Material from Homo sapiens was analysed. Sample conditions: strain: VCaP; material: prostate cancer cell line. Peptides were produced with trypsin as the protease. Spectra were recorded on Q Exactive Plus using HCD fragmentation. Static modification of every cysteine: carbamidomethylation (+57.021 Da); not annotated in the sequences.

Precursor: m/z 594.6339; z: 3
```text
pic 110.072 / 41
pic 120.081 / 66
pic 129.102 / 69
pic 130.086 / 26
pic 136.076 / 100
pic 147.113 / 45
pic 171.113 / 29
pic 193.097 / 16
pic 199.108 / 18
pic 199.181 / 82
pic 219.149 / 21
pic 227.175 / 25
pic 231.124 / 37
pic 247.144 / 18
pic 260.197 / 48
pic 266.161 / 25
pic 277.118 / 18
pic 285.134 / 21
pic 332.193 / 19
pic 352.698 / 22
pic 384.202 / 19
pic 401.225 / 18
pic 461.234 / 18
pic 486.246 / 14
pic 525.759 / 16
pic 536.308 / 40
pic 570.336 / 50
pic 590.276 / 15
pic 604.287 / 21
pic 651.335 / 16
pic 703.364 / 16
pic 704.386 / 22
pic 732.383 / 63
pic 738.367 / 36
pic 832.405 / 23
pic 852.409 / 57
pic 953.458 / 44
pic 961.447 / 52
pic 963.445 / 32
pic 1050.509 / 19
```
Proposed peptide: KHFVGYPTNSDFELK, 99%
Modified residues: none
Monoisotopic mass: 1780.8784 Da
Error: +0.8 ppm
Explained intensity: 66%
Bond coverage: 9 of 14
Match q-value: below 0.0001
From protein: Prostaglandin reductase 1 (PTGR1, Q14914)
Residues: 11-25
Species: Homo sapiens
Neutral mass: 1780.880 Da
What each peak is: 110.07 = immonium H | 120.08 = immonium F | 129.10 = y1-H2O | 130.09 = y1-NH3 | 136.08 = immonium Y | 147.11 = y1 | 171.11 = PT-CO internal | 199.11 = PT internal | 219.15 = FV-CO internal | 247.14 = FV internal | 260.20 = y2 | 266.16 = b2 | 277.12 = FE internal | 285.13 = HF internal | 384.20 = HFV internal | 525.76 = y9++ | 536.31 = y4 | 651.34 = y5 | 704.39 = a6 | 732.38 = b6 | 738.37 = y6 | 852.41 = y7 | 953.46 = y8 | 1050.51 = y9